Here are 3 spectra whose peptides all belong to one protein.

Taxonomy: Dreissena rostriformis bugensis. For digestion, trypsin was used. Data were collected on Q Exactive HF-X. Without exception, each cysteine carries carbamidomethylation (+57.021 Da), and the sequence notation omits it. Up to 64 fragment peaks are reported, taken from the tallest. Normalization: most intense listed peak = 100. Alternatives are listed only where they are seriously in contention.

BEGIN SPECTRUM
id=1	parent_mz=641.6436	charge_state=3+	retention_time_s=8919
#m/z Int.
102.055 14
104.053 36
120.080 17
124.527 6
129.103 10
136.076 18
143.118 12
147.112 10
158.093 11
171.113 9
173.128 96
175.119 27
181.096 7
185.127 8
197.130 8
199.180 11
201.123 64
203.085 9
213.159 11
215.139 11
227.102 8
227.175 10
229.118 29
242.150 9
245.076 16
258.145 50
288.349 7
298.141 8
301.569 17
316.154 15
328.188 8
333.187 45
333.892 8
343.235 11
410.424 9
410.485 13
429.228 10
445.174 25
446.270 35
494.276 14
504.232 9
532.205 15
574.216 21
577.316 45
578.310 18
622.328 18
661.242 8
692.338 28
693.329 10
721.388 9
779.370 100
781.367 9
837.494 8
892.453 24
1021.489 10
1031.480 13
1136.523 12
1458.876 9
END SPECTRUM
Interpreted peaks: y1 175.119 | y3 333.187 | y4 446.270 | y5 577.316 | y6 692.338 | y7 779.370 | y8 892.453 | y9 1021.489 | y10 1136.523 | b2 201.123 | b3 258.145 | y1-NH3 158.093 | a2 173.128 | int(IG-CO) 143.118 | int(IG) 171.113 | int(DE) 245.076 | int(PTMD) 445.174 | int(PTMDE) 574.216 | imm(E) 102.055 | imm(M) 104.053
Putative peptide: SIGISPTMDEISDMLGTR
ID confidence: secure

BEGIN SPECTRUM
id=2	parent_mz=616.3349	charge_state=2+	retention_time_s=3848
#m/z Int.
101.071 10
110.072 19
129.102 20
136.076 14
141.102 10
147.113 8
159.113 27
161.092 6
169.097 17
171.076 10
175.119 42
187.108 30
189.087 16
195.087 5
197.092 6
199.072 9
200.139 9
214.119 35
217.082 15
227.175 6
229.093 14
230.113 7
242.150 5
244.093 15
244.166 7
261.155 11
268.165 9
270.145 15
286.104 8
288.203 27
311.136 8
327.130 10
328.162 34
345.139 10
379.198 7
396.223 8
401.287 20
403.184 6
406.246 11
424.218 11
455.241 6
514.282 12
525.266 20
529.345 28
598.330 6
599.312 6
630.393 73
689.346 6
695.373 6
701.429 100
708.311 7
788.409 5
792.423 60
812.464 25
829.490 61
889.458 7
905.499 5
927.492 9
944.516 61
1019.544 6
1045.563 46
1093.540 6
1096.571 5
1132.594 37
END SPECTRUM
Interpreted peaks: y1 175.119 | y2 288.203 | y3 401.287 | y4 529.345 | y5 630.393 | y6 701.429 | y7 829.490 | y8 944.516 | y9 1045.563 | y10 1132.594 | b2 187.108 | b4 403.184 | y7-NH3 812.464 | y7-H2O^2 406.246 | y8-NH3 927.492 | y9-H2O^2 514.282 | b2-H2O 169.097 | b3-H2O 270.145 | a2 159.113 | int(ST-CO) 161.092 | int(ST-H2O) 171.076 | int(ST) 189.087 | int(TD-H2O) 199.072 | int(TD) 217.082 | int(II) 227.175 | int(TQ) 230.113 | int(QI) 242.150 | int(DQ) 244.093 | int(TDQ-H2O) 327.130 | int(TDQ) 345.139 | imm(Q) 101.071
Putative peptide: VSTDQATQIIR
ID confidence: secure

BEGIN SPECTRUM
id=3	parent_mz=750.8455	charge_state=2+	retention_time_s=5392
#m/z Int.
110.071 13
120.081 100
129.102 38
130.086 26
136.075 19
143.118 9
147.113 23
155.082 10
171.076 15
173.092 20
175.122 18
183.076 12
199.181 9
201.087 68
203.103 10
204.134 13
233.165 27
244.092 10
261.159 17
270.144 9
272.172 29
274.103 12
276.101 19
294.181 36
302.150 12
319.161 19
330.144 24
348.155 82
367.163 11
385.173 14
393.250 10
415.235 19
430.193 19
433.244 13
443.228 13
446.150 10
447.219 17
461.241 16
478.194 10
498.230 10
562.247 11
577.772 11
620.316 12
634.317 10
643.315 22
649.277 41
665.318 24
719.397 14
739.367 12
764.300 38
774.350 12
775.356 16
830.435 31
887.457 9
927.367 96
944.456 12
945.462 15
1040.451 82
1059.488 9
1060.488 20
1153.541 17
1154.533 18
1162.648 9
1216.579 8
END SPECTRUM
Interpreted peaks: y1 147.113 | y2 204.134 | y3 319.161 | y4 447.219 | y5 562.247 | y6 649.277 | y7 764.300 | y8 927.367 | y9 1040.451 | y10 1153.541 | b2 201.087 | b3 348.155 | b4 461.241 | y1-H2O 129.102 | y1-NH3 130.086 | y4-NH3 430.193 | b2-H2O 183.076 | b3-H2O 330.144 | b4-H2O 443.228 | a2 173.092 | a4 433.244 | int(FI-CO) 233.165 | int(DQ) 244.092 | int(FI) 261.159 | int(DSDQ) 446.150 | imm(F) 120.081 | imm(Y) 136.075
Putative peptide: EAFIIYDSDQDGK
ID confidence: secure

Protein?
EF-hand domain-containing protein (DPMN_095713, A0A9D4L7Y8, Dreissena polymorpha).

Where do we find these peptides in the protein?
EAFIIYDSDQDGK (17-29), VSTDQATQIIR (30-40), SIGISPTMDEISDMLGTR (41-58).

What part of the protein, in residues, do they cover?
The covered part amounts to 42 of 150 residues (28%).